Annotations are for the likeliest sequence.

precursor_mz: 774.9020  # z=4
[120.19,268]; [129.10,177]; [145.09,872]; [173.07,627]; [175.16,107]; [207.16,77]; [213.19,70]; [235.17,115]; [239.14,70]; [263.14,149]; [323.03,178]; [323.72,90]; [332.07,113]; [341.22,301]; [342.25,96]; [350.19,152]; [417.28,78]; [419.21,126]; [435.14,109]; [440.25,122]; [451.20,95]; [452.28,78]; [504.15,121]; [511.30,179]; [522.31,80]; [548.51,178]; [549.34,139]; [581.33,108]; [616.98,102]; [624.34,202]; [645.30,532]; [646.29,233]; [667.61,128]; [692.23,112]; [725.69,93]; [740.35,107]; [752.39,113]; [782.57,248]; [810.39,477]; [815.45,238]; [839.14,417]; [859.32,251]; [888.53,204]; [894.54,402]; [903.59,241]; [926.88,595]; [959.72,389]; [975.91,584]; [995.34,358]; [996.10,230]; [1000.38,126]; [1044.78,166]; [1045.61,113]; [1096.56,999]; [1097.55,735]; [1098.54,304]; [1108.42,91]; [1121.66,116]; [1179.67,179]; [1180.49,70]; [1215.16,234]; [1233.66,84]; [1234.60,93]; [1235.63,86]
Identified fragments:
| m/z | ion |
|---|---|
| 120.19 | immonium F |
| 145.09 | a(2) |
| 173.07 | b(2) |
| 175.16 | y(1) |
| 417.28 | b(4)-H2O |
| 419.21 | y(3) |
| 435.14 | b(4) |
| 504.15 | b(5)-H2O |
| 522.31 | b(5) |
| 645.30 | y(5) |
| 646.29 | y(5) M+1 |
| 725.69 | y(13)^2 |
| 740.35 | y(6)-H2O |
| 782.57 | y(14)^2 |
| 810.39 | y(22)^3 |
| 815.45 | y(7) |
| 839.14 | y(15)^2 |
| 859.32 | y(23)^3 |
| 926.88 | y(25)^3 |
| 959.72 | y(17)^2 |
| 975.91 | y(26)^3 |
| 995.34 | y(18)^2 |
| 1044.78 | y(19)^2 |
| 1096.56 | y(10) |
| 1097.55 | y(10) M+1 |
| 1108.42 | b(10) |
| 1179.67 | b(11) |
| 1180.49 | b(11) M+1 |
| 1233.66 | y(11) |
Leading candidate: TAFDSFPDKVAIQLNDTHPALGIPELMR, probability 99%
Molecular formula: C139H218N36O42S
Precursor mass error: +1.3 ppm
Intensity explained: 64%
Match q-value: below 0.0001
Protein's organism: Xenopus laevis
Observed mass: 3095.579 Da
Residues whose order the peaks leave open: T1-A2, P7-K9, I12-Q13, D16-T17, P19-L21, G22-I23, P24-E25, L26-M27

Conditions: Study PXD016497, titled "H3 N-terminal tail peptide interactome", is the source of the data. Biological source: Xenopus laevis. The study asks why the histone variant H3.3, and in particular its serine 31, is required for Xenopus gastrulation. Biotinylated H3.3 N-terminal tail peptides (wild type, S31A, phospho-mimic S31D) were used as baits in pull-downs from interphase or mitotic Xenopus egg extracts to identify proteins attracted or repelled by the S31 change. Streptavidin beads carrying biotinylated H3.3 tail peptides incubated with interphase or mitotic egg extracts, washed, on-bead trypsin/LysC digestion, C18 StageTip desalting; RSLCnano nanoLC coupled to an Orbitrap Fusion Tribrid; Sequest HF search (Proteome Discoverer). Sample conditions: material: egg extract; extract: biotinylated H3.3 N-terminal tail peptide pull-down, streptavidin beads. The proteins underwent trypsin digestion. Method used for fragmentation: HCD. Low-resolution MS/MS; allow 0.5 m/z on fragment masses.